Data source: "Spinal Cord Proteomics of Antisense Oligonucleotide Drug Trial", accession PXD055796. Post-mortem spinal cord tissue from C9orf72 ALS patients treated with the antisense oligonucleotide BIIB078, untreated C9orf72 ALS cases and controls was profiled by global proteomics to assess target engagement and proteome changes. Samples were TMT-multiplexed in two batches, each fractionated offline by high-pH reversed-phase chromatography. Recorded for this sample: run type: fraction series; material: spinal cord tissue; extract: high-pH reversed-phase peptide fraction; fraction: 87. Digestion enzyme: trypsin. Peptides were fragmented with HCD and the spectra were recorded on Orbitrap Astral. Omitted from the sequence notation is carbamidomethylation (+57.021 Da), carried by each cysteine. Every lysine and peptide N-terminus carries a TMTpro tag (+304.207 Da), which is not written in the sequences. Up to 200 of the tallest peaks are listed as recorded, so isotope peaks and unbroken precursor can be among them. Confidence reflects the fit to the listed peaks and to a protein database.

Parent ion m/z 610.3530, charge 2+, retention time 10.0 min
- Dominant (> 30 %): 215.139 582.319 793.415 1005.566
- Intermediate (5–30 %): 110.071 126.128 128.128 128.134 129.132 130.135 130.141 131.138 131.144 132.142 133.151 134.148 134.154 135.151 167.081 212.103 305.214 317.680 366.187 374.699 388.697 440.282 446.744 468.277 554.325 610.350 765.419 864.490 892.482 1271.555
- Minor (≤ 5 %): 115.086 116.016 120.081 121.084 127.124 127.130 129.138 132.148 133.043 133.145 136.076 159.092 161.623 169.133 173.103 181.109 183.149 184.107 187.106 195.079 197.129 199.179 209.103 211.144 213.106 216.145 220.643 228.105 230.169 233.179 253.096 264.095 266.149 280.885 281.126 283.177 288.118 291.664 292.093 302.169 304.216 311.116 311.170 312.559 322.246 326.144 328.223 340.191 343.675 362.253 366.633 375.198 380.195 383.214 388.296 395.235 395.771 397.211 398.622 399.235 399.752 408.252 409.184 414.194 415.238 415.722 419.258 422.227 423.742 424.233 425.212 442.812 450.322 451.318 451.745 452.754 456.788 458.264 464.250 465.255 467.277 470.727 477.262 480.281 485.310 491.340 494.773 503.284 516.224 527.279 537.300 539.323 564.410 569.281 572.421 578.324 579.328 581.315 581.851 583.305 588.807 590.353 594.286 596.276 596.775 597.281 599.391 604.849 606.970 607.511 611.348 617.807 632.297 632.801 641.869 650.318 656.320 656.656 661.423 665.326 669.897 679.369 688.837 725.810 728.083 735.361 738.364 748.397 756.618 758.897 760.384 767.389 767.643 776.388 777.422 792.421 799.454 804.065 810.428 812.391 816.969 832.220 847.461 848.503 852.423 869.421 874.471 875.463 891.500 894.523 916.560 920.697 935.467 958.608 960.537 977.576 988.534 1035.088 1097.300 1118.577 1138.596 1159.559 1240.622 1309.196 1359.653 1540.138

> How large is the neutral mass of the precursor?
1218.691 Da, i.e. (m/z − 1.00728) × 2.

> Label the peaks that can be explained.
  215.139 y2 +PV
  328.223 y3 +L
  468.277 b1 +Y
  582.319 b2 +N
  679.369 b3 +P
  793.415 b4 +N
  892.482 b5 +V
  1005.566 b6 +L
  197.129 y2-H2O
  776.388 b4-NH3
  874.471 b5-H2O
  875.463 b5-NH3
  988.534 b6-NH3
  440.282 a1
  554.325 a2
  765.419 a4
  864.490 a5
  977.576 a6
  610.350 precursor²⁺
  183.149 internal LP-CO
  184.107 internal NP-CO
  211.144 internal LP
  212.103 internal NP
  311.170 internal PNV
  326.144 internal NPN
  425.212 internal NPNV
  136.076 immonium Y
  305.214 intact tag
  126.128 reporter
  127.124 reporter
  127.130 reporter
  128.128 reporter
  128.134 reporter
  129.132 reporter
  129.138 reporter
  130.135 reporter
  130.141 reporter
  131.138 reporter
  131.144 reporter
  132.142 reporter
  132.148 reporter
  133.145 reporter
  133.151 reporter
  134.148 reporter
  134.154 reporter
  135.151 reporter
  213.106 internal NP 13C

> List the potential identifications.
YNPNVLPV (near certain)

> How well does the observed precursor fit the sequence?
Theory gives m/z 610.3539; the error is then -1.5 ppm.